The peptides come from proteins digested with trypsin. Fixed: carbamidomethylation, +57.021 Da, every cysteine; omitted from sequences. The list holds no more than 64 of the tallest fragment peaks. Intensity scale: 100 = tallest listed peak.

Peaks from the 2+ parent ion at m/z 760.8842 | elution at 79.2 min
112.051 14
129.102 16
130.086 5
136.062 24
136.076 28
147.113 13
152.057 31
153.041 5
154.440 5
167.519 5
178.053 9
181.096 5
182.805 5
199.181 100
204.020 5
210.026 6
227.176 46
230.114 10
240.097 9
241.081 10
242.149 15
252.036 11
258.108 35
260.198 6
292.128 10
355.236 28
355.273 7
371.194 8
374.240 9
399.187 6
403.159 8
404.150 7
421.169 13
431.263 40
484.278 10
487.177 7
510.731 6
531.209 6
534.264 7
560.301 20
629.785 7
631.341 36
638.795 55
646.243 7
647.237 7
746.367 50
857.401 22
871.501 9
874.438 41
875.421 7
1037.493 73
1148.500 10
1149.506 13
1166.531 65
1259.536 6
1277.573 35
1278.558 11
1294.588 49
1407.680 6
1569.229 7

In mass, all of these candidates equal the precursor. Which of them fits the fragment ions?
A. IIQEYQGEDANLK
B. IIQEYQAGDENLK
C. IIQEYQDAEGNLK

Answer: C

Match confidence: 99%
Peak assignments: [(129.102, "y1-H2O+"), (130.086, "y1-NH3+"), (136.076, "immonium Y"), (147.113, "y1+"), (199.181, "a2+"), (227.176, "b2+"), (230.114, "internal QE-CO"), (240.097, "internal QE-H2O"), (242.149, "internal IQ"), (258.108, "internal QE"), (260.198, "y2+"), (292.128, "internal YQ"), (355.236, "b3+"), (371.194, "internal IQE"), (374.240, "y3+"), (431.263, "y4+"), (484.278, "b4+"), (510.731, "y9-NH3++"), (560.301, "y5+"), (631.341, "y6+"), (638.795, "y11-H2O++"), (746.367, "y7+"), (857.401, "y8-NH3+"), (874.438, "y8+"), (1037.493, "y9+"), (1149.506, "y10-NH3+"), (1166.531, "y10+"), (1277.573, "y11-NH3+"), (1294.588, "y11+"), (1407.680, "y12+")]